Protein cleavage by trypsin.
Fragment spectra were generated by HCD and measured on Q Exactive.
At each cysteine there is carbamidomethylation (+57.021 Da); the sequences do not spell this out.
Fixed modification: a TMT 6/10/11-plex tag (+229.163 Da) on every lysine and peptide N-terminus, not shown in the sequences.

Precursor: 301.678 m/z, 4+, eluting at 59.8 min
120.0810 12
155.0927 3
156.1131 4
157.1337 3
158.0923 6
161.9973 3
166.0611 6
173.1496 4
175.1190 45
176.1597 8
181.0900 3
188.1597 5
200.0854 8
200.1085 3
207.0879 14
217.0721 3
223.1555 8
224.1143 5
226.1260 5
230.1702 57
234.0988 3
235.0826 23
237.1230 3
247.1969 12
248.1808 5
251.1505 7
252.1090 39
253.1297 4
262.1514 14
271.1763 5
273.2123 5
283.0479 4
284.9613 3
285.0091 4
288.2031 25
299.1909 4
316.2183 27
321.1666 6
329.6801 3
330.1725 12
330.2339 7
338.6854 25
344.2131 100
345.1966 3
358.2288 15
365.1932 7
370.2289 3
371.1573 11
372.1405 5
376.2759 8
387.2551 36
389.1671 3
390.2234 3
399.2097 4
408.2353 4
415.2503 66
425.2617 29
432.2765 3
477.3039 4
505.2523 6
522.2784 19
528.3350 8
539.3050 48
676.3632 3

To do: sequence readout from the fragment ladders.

Since the precursor at m/z 301.678 has charge 4+, its neutral mass is 1202.683 Da.

y ladder from the C-terminus, baseline water + proton = 19.018:
y1 175.1190: +156.1012 = R
y2 288.2031: +113.0841 = L/I
y3 425.2617: +137.0586 = H
y4 539.3050: +114.0433 = N
y5 676.3632: +137.0582 = H
Gap between the last y ion and the whole peptide (MH+): 527.33 = a gap, left open

b ions, from the N-terminus, starting at a proton (1.007):
b1 344.2131: +343.2058 = N with the terminal +229.16
b2 415.2503: +71.0372 = A
b3 528.3350: +113.0847 = L/I

The peptide NAIHNHIR is the match, with a theoretical mass of 1202.684 Da. The ladders do not distinguish L from I.

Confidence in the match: 99%
Ions assigned: 344.2131 b1 | 415.2503 b2 | 230.1702 tag ion | 539.3050 y4 | 175.1190 y1 | 252.1090 internal HN | 387.2551 a2 | 425.2617 y3 | 316.2183 a1 | 288.2031 y2 | 338.6854 y5++ | 522.2784 y4-NH3 | 330.1725 y5-NH3++ | 223.1555 internal IH-CO | 528.3350 b3 | 365.1932 internal IHN | 251.1505 internal IH | 158.0923 y1-NH3 | 226.1260 y5+++ | 271.1763 y2-NH3 | 224.1143 internal HN-CO | 408.2353 y3-NH3 | 390.2234 b5++ | 676.3632 y5 | 389.1671 internal HNH